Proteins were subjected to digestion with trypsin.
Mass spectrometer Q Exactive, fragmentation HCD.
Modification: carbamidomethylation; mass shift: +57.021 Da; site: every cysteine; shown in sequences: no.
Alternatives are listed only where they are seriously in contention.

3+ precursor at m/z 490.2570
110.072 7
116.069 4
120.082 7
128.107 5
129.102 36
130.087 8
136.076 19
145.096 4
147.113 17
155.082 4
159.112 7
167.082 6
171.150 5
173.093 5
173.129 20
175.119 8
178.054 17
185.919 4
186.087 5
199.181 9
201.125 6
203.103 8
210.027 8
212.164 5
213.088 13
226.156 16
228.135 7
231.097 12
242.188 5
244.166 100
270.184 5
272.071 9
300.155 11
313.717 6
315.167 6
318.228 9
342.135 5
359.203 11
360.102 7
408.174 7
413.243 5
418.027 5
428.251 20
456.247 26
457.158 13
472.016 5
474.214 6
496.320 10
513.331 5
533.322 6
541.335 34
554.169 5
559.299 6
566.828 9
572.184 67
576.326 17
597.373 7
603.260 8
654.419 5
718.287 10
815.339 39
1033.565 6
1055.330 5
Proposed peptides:
1) IKADLIPDEDDPK (confidence 0.99)
Modified residues: none
Intensity explained: 54%
Bond coverage: 9 of 12
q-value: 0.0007
Observed mass: 1467.749 Da
Stretches of unproven order: I1-K2, A3-D4
Interpreted peaks: y1 147.113, y2 244.166, y4 474.214, y5 603.260, y6 718.287, y7 815.339, y7^2 408.174, b2 242.188, b4 428.251, b5 541.335, b6 654.419, y1-H2O 129.102, y1-NH3 130.087, y2-H2O 226.156, internal ADL 300.155, internal KAD 315.167, internal DED 360.102, internal ADLI 413.243, internal PDED 457.158, internal PDEDD 572.184